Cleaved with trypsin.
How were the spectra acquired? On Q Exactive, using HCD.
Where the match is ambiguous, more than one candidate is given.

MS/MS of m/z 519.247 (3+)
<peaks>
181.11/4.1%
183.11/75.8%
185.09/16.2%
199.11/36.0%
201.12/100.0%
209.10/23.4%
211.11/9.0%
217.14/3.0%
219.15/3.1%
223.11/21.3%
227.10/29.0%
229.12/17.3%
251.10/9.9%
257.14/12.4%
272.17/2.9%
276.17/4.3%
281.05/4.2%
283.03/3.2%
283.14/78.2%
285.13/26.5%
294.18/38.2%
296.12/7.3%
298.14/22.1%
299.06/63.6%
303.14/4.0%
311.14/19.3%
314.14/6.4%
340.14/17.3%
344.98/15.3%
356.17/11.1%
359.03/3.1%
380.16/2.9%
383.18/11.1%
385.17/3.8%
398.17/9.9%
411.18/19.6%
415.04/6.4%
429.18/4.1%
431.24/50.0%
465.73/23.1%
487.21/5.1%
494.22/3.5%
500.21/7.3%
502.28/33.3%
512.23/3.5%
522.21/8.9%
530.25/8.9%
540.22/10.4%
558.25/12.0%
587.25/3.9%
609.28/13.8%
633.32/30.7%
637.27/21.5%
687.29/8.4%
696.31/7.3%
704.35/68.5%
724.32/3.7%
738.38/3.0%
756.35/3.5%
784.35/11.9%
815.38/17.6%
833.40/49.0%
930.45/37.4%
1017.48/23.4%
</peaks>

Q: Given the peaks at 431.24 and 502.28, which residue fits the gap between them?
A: Difference 71.04, in line with alanine (A) (residue mass 71.04).

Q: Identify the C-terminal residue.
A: Lysine (K).

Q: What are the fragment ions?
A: 294.18 (y2), 431.24 (y3), 502.28 (y4), 633.32 (y5), 704.35 (y6), 833.40 (y7), 930.45 (y8), 465.73 (y8²⁺), 1017.48 (y9), 229.12 (b2), 276.17 (y2-H2O), 815.38 (y7-H2O), 211.11 (b2-H2O), 696.31 (b12-H2O²⁺), 201.12 (a2), 181.11 (int AH-CO), 185.09 (int SP), 199.11 (int PE-CO), 209.10 (int AH), 223.11 (int YS-CO), 227.10 (int PE), 251.10 (int YS), 257.14 (int HF-CO), 283.14 (int FY-CO), 285.13 (int HF), 296.12 (int SPE-H2O), 298.14 (int PEA), 311.14 (int FY), 314.14 (int SPE), 340.14 (int MAH), 356.17 (int AHF), 380.16 (int FYS-H2O), 385.17 (int SPEA), 398.17 (int FYS), 411.18 (int AMAH), 429.18 (int PEAM), 500.21 (int PEAMA), 637.27 (int PEAMAH)

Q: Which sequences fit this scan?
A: EVFYSPEAMAHFK
Estimated probability: 99%
Competing matches: nothing close

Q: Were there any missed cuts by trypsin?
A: Zero missed sites.